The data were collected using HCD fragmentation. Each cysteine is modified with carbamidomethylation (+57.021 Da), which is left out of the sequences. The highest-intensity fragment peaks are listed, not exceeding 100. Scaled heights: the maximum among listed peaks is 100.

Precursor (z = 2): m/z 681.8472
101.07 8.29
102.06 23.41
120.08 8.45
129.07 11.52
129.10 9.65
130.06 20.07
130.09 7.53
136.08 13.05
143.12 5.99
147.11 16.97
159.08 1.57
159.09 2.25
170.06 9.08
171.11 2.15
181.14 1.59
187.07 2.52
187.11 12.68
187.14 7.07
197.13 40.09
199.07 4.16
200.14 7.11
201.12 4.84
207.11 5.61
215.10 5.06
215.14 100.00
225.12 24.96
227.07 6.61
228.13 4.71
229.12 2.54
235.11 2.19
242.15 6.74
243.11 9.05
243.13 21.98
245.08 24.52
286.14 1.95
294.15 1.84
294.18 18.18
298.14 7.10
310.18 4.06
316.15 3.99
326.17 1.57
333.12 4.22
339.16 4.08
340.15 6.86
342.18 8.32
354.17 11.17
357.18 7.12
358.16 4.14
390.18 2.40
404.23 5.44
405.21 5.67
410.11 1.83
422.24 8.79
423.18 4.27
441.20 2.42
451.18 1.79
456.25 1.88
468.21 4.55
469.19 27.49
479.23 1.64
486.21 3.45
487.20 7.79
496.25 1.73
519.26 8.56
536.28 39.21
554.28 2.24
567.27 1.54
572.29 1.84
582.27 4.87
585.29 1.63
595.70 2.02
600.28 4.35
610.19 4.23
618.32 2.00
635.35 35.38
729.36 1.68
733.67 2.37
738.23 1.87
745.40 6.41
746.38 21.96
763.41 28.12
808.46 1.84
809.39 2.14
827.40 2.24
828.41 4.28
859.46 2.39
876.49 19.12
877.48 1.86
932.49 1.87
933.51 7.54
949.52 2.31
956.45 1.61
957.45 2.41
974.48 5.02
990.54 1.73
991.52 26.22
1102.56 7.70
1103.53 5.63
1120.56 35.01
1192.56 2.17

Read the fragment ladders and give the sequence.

Taking the precursor at m/z 681.8472 with its charge of 2+, we get a neutral mass of 1361.680 Da.

y ions read from the C-terminal end; the starting point is water plus a proton (19.018):
y1 147.11: +128.09 = K
y2 294.18: +147.07 = F
y3 422.24: +128.06 = Q
y4 536.28: +114.04 = N
y5 635.35: +99.07 = V
y6 763.41: +128.06 = Q
y7 876.49: +113.08 = L/I
y8 991.52: +115.03 = D
y9 1120.56: +129.04 = E
The last y ion falls 242.13 short of MH+, which corresponds to a gap that may be E + L/I, or K + N (this step gives no order)

With a proton (1.007) as the starting point, the b ladder from the N-terminus reads:
b2 243.13: +242.12 = a gap that may be E + L/I, or K + N (this step gives no order)
b4 487.20: +244.07 = a gap that may be D + E, or M(+15.99) + P (this step gives no order)
b5 600.28: +113.08 = L/I

The steps fix [242.12 Da]EDLQVNQFK, where a mass stands for residues that they leave open. L stands for leucine or isoleucine, which have the same mass.

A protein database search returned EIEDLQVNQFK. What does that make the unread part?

The gap of 242.12 is EI, calculated 242.127.
The whole peptide comes to 1361.683 Da, against 1361.680 measured.

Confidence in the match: high, 99%
Assigned peaks:
- 101.07: imm(Q)
- 102.06: a1
- 120.08: imm(F)
- 129.10: y1-H2O
- 130.09: y1-NH3
- 147.11: y1
- 200.14: int QV-CO
- 201.12: int DL-CO
- 215.14: a2
- 225.12: b2-H2O
- 227.07: int ED-H2O
- 228.13: int QV
- 229.12: int DL
- 242.15: int LQ
- 243.11: int NQ
- 243.13: b2
- 245.08: int ED
- 294.18: y2
- 340.15: int IED-H2O
- 342.18: int QVN
- 354.17: b3-H2O
- 357.18: int DLQ
- 358.16: int IED
- 390.18: int NQF
- 404.23: y3-H2O
- 405.21: y3-NH3
- 422.24: y3
- 456.25: int DLQV
- 469.19: b4-H2O
- 487.20: b4
- 519.26: y4-NH3
- 536.28: y4
- 582.27: b5-H2O
- 600.28: b5
- 618.32: y5-NH3
- 635.35: y5
- 746.38: y6-NH3
- 763.41: y6
- 859.46: y7-NH3
- 876.49: y7
- 991.52: y8
- 1102.56: y9-H2O
- 1103.53: y9-NH3
- 1120.56: y9